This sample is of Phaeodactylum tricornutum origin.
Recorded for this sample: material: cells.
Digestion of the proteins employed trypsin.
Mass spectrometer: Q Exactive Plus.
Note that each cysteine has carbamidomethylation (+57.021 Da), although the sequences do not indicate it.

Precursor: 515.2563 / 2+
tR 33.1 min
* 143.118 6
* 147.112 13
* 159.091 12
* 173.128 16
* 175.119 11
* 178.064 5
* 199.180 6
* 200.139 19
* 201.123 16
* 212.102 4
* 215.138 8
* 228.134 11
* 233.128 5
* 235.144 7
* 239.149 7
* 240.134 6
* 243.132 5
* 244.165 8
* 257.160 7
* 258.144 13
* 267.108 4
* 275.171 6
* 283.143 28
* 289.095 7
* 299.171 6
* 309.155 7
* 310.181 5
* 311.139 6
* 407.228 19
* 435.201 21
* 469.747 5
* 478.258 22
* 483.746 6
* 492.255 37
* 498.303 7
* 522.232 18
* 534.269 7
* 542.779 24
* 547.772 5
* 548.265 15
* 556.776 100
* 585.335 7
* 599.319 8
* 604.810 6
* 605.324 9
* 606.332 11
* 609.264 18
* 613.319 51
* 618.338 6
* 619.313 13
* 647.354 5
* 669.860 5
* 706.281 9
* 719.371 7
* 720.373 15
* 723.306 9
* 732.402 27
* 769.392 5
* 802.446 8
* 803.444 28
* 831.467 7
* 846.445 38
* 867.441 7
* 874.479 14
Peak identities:
  147.112 y1
  407.228 y3
  605.324 y5
  719.371 y6
  311.139 b2
  522.232 b4
  283.143 a2
Putative IDs:
1) YFNPTPYK | 90%
Modified residues: none
Theoretical neutral mass: 1028.4967 Da
Error: +1.3 ppm
Backbone bonds with an ion: 5 of 7
Source protein: Nicotinate phosphoribosyltransferase (PTTT1_LOCUS23215, A0A8J9X3K5)
Position in protein: 532-539
Protein's organism: Phaeodactylum tricornutum
Measured neutral mass: 1028.498 Da